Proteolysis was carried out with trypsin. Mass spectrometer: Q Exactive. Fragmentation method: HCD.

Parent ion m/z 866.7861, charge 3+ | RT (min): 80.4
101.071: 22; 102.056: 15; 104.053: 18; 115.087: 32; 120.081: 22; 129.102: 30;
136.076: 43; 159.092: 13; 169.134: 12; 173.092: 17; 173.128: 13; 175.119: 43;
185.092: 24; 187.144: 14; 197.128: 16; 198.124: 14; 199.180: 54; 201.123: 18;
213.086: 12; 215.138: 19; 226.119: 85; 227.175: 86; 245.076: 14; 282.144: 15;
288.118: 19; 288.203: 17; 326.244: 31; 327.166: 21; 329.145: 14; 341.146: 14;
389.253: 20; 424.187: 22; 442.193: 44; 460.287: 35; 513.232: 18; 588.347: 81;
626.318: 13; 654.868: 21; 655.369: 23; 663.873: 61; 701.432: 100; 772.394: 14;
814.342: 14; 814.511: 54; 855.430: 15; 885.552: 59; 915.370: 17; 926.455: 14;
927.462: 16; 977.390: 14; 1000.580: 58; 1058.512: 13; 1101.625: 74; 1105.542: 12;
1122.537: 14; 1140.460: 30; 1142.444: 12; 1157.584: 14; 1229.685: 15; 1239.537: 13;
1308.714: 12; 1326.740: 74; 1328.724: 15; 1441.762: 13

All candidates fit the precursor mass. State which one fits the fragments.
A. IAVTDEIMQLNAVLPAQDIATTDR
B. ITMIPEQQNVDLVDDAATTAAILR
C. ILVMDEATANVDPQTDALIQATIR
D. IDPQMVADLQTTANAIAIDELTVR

Answer C: ILVMDEATANVDPQTDALIQATIR.

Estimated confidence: very strong
Ion assignments:
101.07,Imm-Q
102.06,Imm-E
104.05,Imm-M
173.09,AT internal
175.12,y1
185.09,DP-CO internal
187.14,TI-CO internal
197.13,TI-H2O internal
198.12,PQ-CO internal
199.18,a2
213.09,DP internal
215.14,TI internal
226.12,PQ internal
227.18,b2
245.08,DE internal
288.12,TDA internal
288.20,y2
326.24,b3
327.17,PQT internal
329.15,NVD internal
341.15,DPQ internal
389.25,y3
442.19,DPQT internal
460.29,y4
513.23,PQTDA internal
588.35,y5
626.32,PQTDAL internal
654.87,y12-H2O++
655.37,y12-H2O++ isotope
663.87,y12++
701.43,y6
772.39,b7
814.51,y7
855.43,b8-H2O
885.55,y8
1000.58,y9
1058.51,b10
1101.63,y10
1157.58,b11
1229.69,y11
1326.74,y12
1441.76,y13